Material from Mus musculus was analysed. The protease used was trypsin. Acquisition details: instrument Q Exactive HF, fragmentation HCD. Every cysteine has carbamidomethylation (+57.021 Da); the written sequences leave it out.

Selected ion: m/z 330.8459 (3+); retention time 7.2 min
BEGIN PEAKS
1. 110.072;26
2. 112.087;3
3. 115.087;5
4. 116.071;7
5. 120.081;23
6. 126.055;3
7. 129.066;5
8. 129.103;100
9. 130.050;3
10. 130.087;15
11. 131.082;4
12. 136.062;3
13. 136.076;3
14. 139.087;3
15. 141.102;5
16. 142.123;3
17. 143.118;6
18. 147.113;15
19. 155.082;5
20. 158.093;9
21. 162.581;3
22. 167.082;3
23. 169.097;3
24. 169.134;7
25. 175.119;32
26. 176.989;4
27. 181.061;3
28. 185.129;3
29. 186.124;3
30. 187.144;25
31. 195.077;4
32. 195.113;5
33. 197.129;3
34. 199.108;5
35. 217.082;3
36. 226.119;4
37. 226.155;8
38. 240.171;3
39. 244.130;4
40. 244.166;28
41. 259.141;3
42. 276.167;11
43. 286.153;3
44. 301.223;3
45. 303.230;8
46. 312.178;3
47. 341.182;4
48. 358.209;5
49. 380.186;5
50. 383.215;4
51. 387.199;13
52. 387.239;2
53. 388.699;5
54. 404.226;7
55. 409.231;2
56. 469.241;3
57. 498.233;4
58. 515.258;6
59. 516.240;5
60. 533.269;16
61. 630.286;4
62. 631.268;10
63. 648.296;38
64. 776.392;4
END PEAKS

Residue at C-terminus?
R, arginine.

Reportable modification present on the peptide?
Negative.

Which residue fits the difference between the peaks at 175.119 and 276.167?
The gap equals 101.048 and corresponds to threonine (T), which has a residue mass of 101.048.

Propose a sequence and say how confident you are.
1. TLKDEQTR (0.99)

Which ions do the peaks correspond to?
immonium R-NH3 112.09, y1-NH3 158.09, y1 175.12, a2 187.14, b2-H2O 197.13, y2-NH3 259.14, y2 276.17, y6-NH3++ 380.19, y3-NH3 387.20, y6++ 388.70, y3 404.23, y4-H2O 515.26, y4-NH3 516.24, y4 533.27, y5-H2O 630.29, y5-NH3 631.27, y5 648.30, y6 776.39